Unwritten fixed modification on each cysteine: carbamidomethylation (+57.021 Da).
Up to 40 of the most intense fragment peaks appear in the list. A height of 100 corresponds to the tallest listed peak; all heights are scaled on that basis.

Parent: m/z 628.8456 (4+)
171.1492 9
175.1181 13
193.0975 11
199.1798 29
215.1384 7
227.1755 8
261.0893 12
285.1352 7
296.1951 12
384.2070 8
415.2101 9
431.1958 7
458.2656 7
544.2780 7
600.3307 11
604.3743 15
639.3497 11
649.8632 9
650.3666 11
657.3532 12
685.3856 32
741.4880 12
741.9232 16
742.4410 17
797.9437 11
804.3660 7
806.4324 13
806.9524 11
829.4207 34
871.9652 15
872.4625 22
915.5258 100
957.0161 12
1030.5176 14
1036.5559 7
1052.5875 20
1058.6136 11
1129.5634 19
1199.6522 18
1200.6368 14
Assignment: LLGSASAGIMEIAVFHPVDTISKR
Reliability: firm
Molecular formula: C112H186N30O33S; Error: +0.5 ppm; Bonds covered: 13 of 23; Order taken from the database: G3-A7, P17-D19, T20-K23
Peak annotations: y(8) at 915.53, y(12)^2 at 685.39, a(2) at 199.18, y(15)^2+i at 872.46, y(9) at 1052.59, y(10) at 1199.65, y(13)^2 at 741.92, y(15)^2 at 871.97, y(5) at 604.37, b(11) at 1030.52, y(1) at 175.12, y(14)^2 at 806.43, internal-ME at 261.09, y(17)^2 at 957.02, b(8) at 657.35, b(8)-H2O at 639.35, y(14)-NH3^2 at 797.94, y(11)^2+i at 650.37, b(7) at 600.33, y(11)^2 at 649.86, b(2) at 227.18, internal-FH at 285.14, internal-TI at 215.14, internal-GIME at 431.20, y(8)^2 at 458.27

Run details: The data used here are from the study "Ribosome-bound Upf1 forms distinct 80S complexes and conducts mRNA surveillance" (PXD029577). This sample is of Saccharomyces cerevisiae origin. Conditions of this sample: method: Orbitrap Fusion Lumos, C-terminal FLAG tag dataset. Protein cleavage by trypsin.